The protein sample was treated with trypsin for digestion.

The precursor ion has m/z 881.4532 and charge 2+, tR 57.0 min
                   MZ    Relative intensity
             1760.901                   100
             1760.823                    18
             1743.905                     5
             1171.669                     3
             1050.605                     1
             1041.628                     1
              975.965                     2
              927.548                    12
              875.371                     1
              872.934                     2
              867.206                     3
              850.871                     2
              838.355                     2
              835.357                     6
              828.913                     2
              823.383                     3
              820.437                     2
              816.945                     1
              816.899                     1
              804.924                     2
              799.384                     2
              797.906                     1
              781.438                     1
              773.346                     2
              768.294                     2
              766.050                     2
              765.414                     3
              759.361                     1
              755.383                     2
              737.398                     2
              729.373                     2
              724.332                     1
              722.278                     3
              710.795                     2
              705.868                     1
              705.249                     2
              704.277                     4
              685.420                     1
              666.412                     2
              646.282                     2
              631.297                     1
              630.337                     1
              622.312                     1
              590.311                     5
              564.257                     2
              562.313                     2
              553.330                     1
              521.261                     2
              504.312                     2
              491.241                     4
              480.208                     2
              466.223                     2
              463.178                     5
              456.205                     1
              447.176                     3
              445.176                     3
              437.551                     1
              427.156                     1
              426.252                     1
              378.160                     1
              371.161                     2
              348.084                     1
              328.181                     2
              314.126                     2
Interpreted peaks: y8+ = 927.548; b7+ = 835.357; b4+ = 463.178; b6-H2O+ = 704.277; b6+ = 722.278; y13++ = 765.414; b4-H2O+ = 445.176; y10+ = 1171.669; b6-NH3+ = 705.249; b14-H2O++ = 799.384; precursor-NH3++ = 872.934; y12-H2O++ = 705.868
First choice: MTTEQMLPIVDKLDK - fairly high
Molecular formula: C76H132N18O25S2
Precursor mass error: -7.6 ppm
Intensity explained: 17%
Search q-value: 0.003
Observed mass: 1760.892 Da
Order not fixed by the main ion series: M1-T2, T3-E4, P8-K15